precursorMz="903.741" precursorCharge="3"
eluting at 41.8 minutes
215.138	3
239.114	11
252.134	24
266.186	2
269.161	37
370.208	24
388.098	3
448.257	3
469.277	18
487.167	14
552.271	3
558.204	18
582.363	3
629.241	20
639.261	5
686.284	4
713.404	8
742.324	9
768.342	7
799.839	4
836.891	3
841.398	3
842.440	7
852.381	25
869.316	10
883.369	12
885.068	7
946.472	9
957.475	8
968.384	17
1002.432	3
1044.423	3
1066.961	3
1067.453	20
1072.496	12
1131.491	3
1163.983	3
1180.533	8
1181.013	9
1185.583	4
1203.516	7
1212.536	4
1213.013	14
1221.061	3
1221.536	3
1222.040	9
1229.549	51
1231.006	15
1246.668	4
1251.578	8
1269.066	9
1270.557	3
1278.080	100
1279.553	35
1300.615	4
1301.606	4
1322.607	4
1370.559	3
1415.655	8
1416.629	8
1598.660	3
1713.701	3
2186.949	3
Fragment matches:
ion	m/z
y(2)+	269.161
y(3)+	370.208
y(4)+	469.277
y(5)+	582.363
y(6)+	713.404
y(7)+	842.440
y(8)+	957.475
y(9)+	1072.496
y(10)+	1185.583
y(11)+	1300.615
y(12)+	1415.655
y(14)++	836.891
y(17)++	1002.432
y(18)++	1066.961
y(19)++	1131.491
y(20)++	1181.013
y(21)++	1229.549
y(22)++	1278.080
y(22)+++	852.381
b(3)+	252.134
b(5)+	448.257
y(22)-H2O++	1269.066
b(22)-NH3++	1212.536
internal TH	239.114
internal PPVEE	552.271
Peptide candidates: {"GPPPVEETDDEKDDIDDEMIVTHL": 0.99}
PTMs: none | Calculated mass: 2708.2011 Da | Bonds covered: 18 of 23 | Source protein: UNC93-like protein (NEZAVI_LOCUS5427, A0A9P0EEN7) | Location: 306-329 | Species: Nezara viridula | Order not fixed by the main ion series: G1-P2, T8-D10, E11-K12, H23-L24

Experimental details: Sample origin: Nezara viridula. Salivary glands from four mature females dissected, crushed and sonicated in extraction buffer; reduced, alkylated, cleaned up with a 2D Clean-Up Kit, digested in solution with trypsin; LC-MS/MS on Q Exactive Plus, positive ion mode. Sample conditions: material: salivary glands; sex and stage: mature female; extract: soluble protein extract, trypsin digest. Proteolysis was carried out with trypsin. MS/MS acquired on Q Exactive Plus.